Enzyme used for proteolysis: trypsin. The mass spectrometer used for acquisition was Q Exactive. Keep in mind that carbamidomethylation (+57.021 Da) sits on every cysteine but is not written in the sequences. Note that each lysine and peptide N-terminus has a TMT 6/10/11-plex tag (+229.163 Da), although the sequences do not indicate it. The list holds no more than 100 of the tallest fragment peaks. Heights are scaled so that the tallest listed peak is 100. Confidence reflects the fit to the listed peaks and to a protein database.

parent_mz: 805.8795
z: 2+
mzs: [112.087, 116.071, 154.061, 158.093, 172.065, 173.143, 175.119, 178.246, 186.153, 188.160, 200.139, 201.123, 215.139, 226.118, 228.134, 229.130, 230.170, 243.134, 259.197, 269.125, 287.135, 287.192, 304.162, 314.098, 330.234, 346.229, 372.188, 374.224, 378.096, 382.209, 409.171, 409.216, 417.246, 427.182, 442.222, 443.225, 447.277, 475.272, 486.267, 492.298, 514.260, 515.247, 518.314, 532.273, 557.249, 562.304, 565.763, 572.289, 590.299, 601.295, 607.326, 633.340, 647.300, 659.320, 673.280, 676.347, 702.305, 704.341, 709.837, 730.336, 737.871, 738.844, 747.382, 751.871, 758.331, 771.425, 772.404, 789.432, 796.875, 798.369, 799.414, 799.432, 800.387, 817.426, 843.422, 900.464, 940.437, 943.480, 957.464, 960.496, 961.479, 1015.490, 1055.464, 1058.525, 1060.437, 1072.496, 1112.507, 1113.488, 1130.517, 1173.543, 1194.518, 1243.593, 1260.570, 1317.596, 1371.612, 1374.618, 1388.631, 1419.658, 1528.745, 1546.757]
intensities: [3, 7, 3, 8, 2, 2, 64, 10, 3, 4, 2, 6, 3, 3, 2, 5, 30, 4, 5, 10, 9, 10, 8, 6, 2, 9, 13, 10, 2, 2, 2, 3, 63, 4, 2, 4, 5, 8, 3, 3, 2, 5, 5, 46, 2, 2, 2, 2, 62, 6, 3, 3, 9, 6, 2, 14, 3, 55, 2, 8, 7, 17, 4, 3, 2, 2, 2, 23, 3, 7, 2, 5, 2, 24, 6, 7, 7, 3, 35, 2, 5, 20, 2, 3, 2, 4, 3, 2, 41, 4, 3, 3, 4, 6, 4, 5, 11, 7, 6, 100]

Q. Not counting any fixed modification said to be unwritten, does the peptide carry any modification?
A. Yes, it bears oxidation on M7.

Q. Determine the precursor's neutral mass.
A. That works out to 1609.744 Da: (m/z − 1.00728) × 2.

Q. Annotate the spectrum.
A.
ion	m/z
y(1) +R	175.119
y(2) +E	304.162
y(3) +I	417.246
y(4) +D	532.273
y(5) +D	647.300
b(1) +G	287.192
b(2) +S	374.224
b(3) +T	475.272
b(4) +D	590.299
b(5) +N	704.341
b(6) +L	817.426
b(9) +M[Oxidation]DD	1194.518
y(1)-NH3	158.093
y(2)-NH3	287.135
y(4)-H2O	514.260
y(4)-NH3	515.247
y(6)-CH4SO	730.336
y(7)-CH4SO	843.422
y(8)-CH4SO	957.464
y(9)-CH4SO	1072.496
y(10)-CH4SO	1173.543
y(11)-CH4SO	1260.570
b(4)-H2O	572.289
b(6)-H2O	799.414
b(7)-CH4SO	900.464
b(8)-CH4SO	1015.490
b(9)-CH4SO	1130.517
a(1)	259.197
a(2)	346.229
a(3)	447.277
a(4)	562.304
a(5)	676.347
a(6)	789.432
prec-H2O 2+	796.875
int NL-CO	200.139
int IE-CO	215.139
int NL	228.134
int IE	243.134
int M[Oxidation]DD	378.096
imm. R-NH3	112.087
intact tag	230.170

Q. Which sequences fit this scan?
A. GSTDNLM[Oxidation]DDIER
Confidence in the match: 0.99

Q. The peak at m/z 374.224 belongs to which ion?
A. Ion: b(2). m/z: 374.224. Corresponds to the first 2 residues (GS), charge 1+.

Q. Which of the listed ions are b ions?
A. b1, b2, b3, b4, b5, b6 and b9.

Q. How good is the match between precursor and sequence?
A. theoretical_mz=805.8801; error=-0.7 ppm.